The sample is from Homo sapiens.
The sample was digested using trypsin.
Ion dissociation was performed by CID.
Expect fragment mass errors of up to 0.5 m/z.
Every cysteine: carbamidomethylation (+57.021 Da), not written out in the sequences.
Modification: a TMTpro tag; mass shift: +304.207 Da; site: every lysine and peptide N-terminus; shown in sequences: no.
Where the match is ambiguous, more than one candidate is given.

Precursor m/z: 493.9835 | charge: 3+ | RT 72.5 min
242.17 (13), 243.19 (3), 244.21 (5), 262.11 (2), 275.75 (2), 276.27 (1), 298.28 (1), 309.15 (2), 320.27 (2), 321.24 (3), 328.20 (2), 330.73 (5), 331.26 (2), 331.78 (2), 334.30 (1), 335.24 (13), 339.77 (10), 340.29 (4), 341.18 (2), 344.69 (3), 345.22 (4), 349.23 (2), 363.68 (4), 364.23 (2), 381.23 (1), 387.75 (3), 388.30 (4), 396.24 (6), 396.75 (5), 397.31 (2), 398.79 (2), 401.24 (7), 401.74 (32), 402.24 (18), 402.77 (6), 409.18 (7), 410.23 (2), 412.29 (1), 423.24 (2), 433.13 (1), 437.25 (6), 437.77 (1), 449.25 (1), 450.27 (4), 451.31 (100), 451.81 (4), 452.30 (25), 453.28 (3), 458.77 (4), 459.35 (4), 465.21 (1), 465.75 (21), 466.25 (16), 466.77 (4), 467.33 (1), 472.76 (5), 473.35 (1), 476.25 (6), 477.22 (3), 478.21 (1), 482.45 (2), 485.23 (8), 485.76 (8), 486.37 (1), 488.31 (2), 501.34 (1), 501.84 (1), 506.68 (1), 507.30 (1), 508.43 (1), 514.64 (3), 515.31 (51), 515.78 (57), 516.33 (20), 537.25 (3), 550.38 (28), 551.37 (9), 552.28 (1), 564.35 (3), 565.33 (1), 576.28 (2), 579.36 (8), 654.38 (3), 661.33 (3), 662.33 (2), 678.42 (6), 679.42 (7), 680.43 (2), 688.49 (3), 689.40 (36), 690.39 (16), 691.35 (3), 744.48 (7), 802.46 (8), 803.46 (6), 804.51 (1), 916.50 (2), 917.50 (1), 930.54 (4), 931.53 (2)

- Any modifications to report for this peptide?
  Nope.

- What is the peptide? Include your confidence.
  #1 DVGILQVK, 0.98

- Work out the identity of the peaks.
  y3++ (339.77); b5++ (401.74); y1 (451.31); b6++ (465.75); b7++ (515.78); y2 (550.38); y2 13C (551.37); b3 (576.28); y3 (678.42); b4 (689.40); b4 13C (690.39); b5 (802.46); b6 (930.54); b6 13C (931.53)